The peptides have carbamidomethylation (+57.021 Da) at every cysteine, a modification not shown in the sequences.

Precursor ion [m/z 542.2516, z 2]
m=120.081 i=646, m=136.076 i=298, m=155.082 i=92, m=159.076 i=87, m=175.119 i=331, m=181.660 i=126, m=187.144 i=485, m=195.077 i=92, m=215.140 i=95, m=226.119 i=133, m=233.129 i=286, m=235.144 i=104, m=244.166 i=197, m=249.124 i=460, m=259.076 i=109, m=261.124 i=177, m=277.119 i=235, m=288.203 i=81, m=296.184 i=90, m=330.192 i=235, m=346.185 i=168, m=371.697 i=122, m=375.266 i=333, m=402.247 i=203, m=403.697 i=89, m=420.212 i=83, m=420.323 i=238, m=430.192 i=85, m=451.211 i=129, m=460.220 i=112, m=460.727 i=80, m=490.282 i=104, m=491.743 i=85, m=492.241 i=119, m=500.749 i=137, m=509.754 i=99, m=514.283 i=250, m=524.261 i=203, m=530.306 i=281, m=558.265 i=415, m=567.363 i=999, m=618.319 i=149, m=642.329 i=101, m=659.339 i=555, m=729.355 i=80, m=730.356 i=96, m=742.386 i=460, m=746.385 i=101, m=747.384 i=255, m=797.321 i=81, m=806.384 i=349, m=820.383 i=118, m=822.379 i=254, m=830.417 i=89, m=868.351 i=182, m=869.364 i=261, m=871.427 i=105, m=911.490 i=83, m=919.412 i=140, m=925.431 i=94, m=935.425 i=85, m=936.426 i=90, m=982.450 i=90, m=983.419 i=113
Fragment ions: y1 = 175.119, y2 = 288.203, y3 = 402.247, y4 = 530.306, y6 = 806.384, y6²⁺ = 403.697, y7 = 935.425, b2 = 277.119, y6-CH4SO = 742.386, y6-CH4SO²⁺ = 371.697, y7-CH4SO = 871.427, a2 = 249.124, parent-CH4SO²⁺ = 509.754, imm. F = 120.081, y7+i = 936.426
Best hit: FEM(ox)EQNLR picked at isotope +1 (90%)
Modified residues: oxidation on M3 | Formula: C45H71N13O16S | Calculated mass: 1081.4862 Da | Matched intensity: 29% | Bond coverage: 6 of 7 | Precursor neutral mass: 1082.489 Da (M+1 peak)

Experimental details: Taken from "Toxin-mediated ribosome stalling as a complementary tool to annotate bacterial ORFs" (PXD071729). Sample origin: Mycobacterium tuberculosis H37Rv. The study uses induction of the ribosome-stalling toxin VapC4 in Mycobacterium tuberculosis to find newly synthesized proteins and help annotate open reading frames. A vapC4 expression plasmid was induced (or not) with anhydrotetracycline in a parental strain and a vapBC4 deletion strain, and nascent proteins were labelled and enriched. Digestion protease: trypsin. The instrument was Orbitrap Eclipse.